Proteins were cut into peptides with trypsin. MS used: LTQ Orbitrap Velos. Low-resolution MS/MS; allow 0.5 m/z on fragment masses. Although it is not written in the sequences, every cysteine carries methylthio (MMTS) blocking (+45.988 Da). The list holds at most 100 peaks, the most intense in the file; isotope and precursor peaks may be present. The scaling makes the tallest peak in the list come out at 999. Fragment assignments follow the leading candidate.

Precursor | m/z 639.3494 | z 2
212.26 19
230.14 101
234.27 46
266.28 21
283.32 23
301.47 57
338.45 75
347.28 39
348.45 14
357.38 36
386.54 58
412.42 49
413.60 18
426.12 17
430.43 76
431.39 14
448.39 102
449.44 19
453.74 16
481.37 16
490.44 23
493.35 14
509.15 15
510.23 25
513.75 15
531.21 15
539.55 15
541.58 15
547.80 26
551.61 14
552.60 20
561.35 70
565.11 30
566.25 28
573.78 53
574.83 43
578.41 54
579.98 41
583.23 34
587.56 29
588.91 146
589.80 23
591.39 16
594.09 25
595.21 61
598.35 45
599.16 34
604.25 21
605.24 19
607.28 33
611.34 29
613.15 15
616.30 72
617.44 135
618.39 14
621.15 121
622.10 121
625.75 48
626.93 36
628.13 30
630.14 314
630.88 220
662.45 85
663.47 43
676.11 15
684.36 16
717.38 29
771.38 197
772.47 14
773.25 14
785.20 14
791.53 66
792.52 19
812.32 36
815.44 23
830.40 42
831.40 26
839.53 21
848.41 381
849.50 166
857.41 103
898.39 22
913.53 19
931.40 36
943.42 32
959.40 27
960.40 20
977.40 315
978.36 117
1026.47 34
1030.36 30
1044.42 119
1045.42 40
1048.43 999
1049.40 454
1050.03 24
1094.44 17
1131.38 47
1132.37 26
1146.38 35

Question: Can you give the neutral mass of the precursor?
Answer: It comes to 1276.684 Da, via (m/z − 1.00728) × 2.

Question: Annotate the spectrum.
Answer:
234.27 y2 +SK
347.28 y3 +L
448.39 y4 +T
561.35 y5 +I
662.45 y6 +T
791.53 y7 +E
848.41 y8 +G
977.40 y9 +E
1048.43 y10 +A
588.91 y11++ +K
230.14 b2 +TK
616.30 b6
717.38 b7 +T
931.40 b9 +IT
1044.42 b10 +L
959.40 y9-H2O
598.35 b6-H2O
812.32 b8-H2O
1026.47 b10-H2O
630.14 precursor-H2O++
449.44 y4 iso1
663.47 y6 iso1
792.52 y7 iso1
849.50 y8 iso1
978.36 y9 iso1
1045.42 b10 iso1
1049.40 y10 iso1

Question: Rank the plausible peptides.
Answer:
#1 TKAEGETITLSK | secure, 99%